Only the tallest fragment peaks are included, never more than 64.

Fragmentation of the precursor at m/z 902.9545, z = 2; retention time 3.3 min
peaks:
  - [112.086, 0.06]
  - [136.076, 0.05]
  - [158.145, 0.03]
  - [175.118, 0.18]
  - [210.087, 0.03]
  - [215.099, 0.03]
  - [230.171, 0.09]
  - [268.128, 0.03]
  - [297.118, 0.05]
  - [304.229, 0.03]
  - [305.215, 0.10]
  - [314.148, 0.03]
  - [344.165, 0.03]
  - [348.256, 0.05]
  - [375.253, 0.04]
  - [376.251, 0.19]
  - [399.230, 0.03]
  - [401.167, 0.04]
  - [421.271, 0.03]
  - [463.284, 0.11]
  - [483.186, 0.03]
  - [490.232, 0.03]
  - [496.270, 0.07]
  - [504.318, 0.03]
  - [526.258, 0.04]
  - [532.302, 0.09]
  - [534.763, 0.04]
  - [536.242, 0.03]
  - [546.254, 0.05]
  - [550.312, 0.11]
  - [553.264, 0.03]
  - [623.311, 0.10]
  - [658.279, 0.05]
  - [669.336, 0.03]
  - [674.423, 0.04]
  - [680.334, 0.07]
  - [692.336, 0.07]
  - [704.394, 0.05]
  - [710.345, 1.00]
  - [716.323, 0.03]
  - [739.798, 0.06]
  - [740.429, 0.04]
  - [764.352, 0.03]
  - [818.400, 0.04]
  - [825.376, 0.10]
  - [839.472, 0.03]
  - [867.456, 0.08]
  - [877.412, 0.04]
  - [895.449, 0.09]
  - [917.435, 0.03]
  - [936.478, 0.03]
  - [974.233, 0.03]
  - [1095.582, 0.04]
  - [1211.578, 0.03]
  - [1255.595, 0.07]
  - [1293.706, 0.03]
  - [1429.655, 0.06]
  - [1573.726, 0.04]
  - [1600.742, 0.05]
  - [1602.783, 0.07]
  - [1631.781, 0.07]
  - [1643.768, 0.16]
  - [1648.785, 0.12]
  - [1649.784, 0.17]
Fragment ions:
175.118,y1 +R
526.258,y4 +TYS
623.311,y5 +P
710.345,y6 +S
825.376,y7 +D
1255.595,y11
1429.655,y13 +SS
376.251,b1 +[TMTpro]-A
463.284,b2 +S
550.312,b3 +S
704.394,b5 +PG
867.456,b6 +Y
1095.582,b8 +ID
692.336,y6-H2O
532.302,b3-H2O
348.256,a1
401.167,int. DSPT
546.254,int. PGYID
112.086,imm. R-NH3
136.076,imm. Y
305.215,tag ion
Matches: {"[TMTpro]-ASSPGYIDSPTYSR": "almost certain, 99%"}
PTMs: a TMTpro tag on the N-terminus
Elemental formula: C73[13C]7H122N18[15N]2O27
Calculated monoisotopic mass: 1803.8964 Da
Precursor mass error: -1.1 ppm
Intensity explained: 56%
Protein match: Actin-binding LIM protein 3 (ABLIM3, O94929)
Measured neutral mass: 1803.894 Da
Residues whose order the peaks leave open: P4-G5, T11-S13

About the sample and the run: The sample originates from Homo sapiens. Sample conditions: run type: fraction series; material: spinal cord tissue; extract: high-pH reversed-phase peptide fraction; fraction: 62. Peptides were generated by digestion with trypsin. The instrument was Orbitrap Astral, and the fragmentation method was HCD.